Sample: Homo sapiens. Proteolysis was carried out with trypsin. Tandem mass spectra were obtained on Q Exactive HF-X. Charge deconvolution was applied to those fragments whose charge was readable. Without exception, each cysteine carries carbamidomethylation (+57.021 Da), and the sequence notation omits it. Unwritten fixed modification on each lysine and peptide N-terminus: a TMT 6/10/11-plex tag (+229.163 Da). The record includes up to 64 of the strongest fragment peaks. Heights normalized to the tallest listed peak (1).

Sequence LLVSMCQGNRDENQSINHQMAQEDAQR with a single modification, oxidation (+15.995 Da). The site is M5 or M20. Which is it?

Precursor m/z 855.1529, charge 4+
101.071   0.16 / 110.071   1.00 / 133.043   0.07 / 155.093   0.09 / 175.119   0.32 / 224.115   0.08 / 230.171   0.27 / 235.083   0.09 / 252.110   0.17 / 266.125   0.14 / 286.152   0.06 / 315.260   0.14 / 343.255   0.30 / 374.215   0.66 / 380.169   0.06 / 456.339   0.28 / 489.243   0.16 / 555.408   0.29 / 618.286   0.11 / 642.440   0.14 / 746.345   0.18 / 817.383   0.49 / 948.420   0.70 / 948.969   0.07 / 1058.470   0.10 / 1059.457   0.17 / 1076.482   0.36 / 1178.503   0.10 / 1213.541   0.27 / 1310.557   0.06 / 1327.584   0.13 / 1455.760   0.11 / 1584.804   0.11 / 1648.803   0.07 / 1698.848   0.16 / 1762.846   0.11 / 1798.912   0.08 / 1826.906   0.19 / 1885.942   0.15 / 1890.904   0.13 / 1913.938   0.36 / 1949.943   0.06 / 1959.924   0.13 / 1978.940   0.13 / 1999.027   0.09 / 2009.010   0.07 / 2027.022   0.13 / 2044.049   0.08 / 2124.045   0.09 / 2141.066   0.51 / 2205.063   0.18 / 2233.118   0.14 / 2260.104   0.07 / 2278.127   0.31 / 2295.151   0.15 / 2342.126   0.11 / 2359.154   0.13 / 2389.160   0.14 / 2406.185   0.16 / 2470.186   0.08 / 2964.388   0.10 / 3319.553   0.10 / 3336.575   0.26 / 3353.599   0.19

The modification resides on M5; written in full, LLVSM(+15.99)CQGNRDENQSINHQMAQEDAQR. The site that agrees with y8 at 948.420, y9 at 1076.482 and y10 at 1213.541 is M5 and not M20.

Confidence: 99%
Ions assigned: 101.071 is immonium Q, 110.071 is immonium H, 133.043 is immonium C(cam), 175.119 is y1, 224.115 is internal-NH-28, 230.171 is tag ion, 252.110 is internal-NH, 266.125 is internal-HQ, 286.152 is y2-17, 315.260 is a1, 343.255 is b1, 374.215 is y3, 380.169 is internal-NHQ, 456.339 is b2, 489.243 is y4, 555.408 is b3, 618.286 is y5, 642.440 is b4, 746.345 is y6, 817.383 is y7, 948.420 is y8, 1058.470 is y9-18, 1059.457 is y9-17, 1076.482 is y9, 1213.541 is y10, 1310.557 is y11-17, 1327.584 is y11, 1455.760 is b11-64, 1584.804 is b12-64, 1648.803 is b12, 1698.848 is b13-64, 1762.846 is b13, 1826.906 is b14-64, 1890.904 is b14, 1913.938 is b15-64, 1959.924 is b15-18, 2027.022 is b16-64, 2141.066 is b17-64, 2205.063 is b17, 2278.127 is b18-64, 2342.126 is b18, 2406.185 is b19-64, 2470.186 is b19